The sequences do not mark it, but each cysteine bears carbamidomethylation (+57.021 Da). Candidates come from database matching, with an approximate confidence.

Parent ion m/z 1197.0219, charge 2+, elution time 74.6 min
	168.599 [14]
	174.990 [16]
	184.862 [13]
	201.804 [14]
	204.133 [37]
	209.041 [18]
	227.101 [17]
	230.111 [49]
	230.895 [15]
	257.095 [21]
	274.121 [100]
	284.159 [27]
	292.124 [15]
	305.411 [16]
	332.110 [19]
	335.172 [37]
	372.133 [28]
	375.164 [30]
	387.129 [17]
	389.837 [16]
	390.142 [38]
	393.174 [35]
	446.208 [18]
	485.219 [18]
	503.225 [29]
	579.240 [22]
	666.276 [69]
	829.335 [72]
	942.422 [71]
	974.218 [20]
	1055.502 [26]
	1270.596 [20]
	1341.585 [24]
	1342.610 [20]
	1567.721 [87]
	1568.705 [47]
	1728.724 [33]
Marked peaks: 204.133 -> y2, 227.101 -> internal PE, 230.111 -> internal TQ, 274.121 -> b2, 335.172 -> y3, 372.133 -> internal CTQ-H2O, 375.164 -> b3, 387.129 -> internal CPE, 390.142 -> internal CTQ, 393.174 -> internal TQY, 446.208 -> y4-H2O, 485.219 -> b4-H2O, 503.225 -> b4, 579.240 -> y5, 666.276 -> y6, 829.335 -> y7, 942.422 -> y8, 1055.502 -> y9, 1270.596 -> y11, 1567.721 -> y14
First choice: LCTQYCPEANTILYSDEMGK
ID confidence: 99%
Close rivals: none
Elemental formula: C101H157N25O36S3
Calculated monoisotopic mass: 2392.0385 Da
Precursor error: -3.9 ppm
Matched intensity: 70%
Bond coverage: 12 of 19
Protein's organism: Nitrospira moscoviensis
Observed mass: 2392.029 Da
Order not shown by the fragments: L1-C2, Y5-C6, P7-A9, N10-T11, D16-E17, G19-K20

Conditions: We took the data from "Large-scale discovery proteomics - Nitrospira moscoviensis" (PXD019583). The material is from Nitrospira moscoviensis. Conditions of this sample: run type: fraction series; strain: M-1; genome: NZ_CP011801.1; material: cells; medium: NOB mineral salts medium with nitrite; setting: membrane bioreactor, steady state; extract: soluble protein fraction, high pH reversed-phase fractionated; fraction: high pH fraction 4. The proteins underwent trypsin digestion. The data come from Q Exactive.